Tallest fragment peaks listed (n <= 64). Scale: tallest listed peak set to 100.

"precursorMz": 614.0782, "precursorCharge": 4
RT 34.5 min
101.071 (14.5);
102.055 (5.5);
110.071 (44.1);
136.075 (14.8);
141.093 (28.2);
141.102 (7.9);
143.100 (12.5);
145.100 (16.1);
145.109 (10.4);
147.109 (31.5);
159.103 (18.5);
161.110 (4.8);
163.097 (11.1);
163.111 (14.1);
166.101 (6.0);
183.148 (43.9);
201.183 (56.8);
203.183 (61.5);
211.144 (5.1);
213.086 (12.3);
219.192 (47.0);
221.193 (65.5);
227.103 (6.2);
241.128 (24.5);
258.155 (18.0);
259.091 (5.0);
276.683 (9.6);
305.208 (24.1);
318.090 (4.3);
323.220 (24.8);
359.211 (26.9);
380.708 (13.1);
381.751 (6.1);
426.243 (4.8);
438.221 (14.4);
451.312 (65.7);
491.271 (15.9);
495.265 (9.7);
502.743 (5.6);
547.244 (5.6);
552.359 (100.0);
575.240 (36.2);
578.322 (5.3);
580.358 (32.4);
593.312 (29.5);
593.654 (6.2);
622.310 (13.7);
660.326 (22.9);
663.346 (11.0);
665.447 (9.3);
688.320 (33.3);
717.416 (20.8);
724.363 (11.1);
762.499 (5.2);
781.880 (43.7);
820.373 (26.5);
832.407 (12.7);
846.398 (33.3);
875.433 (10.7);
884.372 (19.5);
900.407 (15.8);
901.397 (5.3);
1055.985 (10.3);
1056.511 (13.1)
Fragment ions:
  451.312 y1 +K[iTRAQ8plex]
  552.359 y2 +T
  276.683 y2^2
  665.447 y3 +I
  762.499 y4 +P
  381.751 y4^2
  258.155 b2 +TR
  426.243 b4 +PA
  575.240 b5 +C[Methylthio]
  688.320 b6 +L
  900.407 b8 +PD
  724.363 b10^2 +K[iTRAQ8plex]D
  781.880 b11^2 +D
  846.398 b12^2 +E
  495.265 y6-NH3^2
  241.128 b2-NH3
  547.244 a5
  660.326 a6
  318.090 int. PAC[Methylthio]
  875.433 int. PDK[iTRAQ8plex]DD
  102.055 Imm-E
  305.208 cleaved tag
Peptide: TRPAC[Methylthio]LPDK[iTRAQ8plex]DDEPITK[iTRAQ8plex] (prob. 99%)
Theoretical neutral mass: 2452.2915 Da | Precursor error: -3.2 ppm | Matched intensity: 37% | Cleavages seen: 11 of 15 | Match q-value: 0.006 | Measured neutral mass: 2452.284 Da

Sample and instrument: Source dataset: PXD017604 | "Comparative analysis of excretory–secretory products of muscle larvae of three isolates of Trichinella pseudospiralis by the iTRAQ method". Species sampled: Trichinella pseudospiralis. Recorded for this sample: material: excretory-secretory products of muscle larvae; time: muscle larva stage; isolates mixed: USA, Australia, Russia (2 channels each). Digestion protease: trypsin. Instrument = Q Exactive.